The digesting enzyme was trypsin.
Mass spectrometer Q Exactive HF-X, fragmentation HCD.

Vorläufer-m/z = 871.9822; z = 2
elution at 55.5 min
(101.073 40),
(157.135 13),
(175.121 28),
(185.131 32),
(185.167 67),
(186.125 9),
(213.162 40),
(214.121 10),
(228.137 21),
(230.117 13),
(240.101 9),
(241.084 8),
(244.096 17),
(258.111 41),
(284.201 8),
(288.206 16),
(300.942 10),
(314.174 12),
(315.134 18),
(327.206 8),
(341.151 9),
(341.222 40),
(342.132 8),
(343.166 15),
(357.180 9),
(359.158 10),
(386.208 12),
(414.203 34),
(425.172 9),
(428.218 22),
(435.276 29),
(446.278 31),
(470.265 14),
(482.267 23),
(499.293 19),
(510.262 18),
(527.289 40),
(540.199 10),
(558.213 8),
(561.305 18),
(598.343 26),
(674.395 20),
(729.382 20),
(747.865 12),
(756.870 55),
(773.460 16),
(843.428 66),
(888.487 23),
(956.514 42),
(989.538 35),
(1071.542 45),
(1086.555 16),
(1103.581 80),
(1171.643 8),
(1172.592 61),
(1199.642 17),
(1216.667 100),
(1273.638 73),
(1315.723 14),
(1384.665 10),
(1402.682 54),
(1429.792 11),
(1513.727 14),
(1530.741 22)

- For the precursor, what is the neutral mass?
  In daltons, 1741.950, from (m/z − 1.00728) × 2.

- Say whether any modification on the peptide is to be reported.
  No modifications to list.

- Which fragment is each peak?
  175.121: y1 +R
288.206: y2 +L
446.278: y4 +TG
561.305: y5 +D
674.395: y6 +L
773.460: y7 +V
888.487: y8 +D
989.538: y9 +T
1103.581: y10 +N
1216.667: y11 +L
1429.792: y13 +NV
185.131: b2 +IA
314.174: b3 +E
428.218: b4 +N
527.289: b5 +V
1086.555: y10-NH3
1199.642: y11-NH3
510.262: b5-NH3
157.135: a2
499.293: a5
315.134: int(AEN)
327.206: int(NVL)
343.166: int(ENV)
414.203: int(AENV)

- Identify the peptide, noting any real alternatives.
  IAENVLNTDVLDTGLR
Confidence: 0.99
Looks chimeric with: IVQETTDINMYFIR [z=2] - b2 213.162, b3 341.222, y3 435.276, b4 470.265, y4 598.343, y5 729.382, y6 843.428, y7 956.514, y8 1071.542, y9 1172.592, y10 1273.638, y11 1402.682, y12 1530.741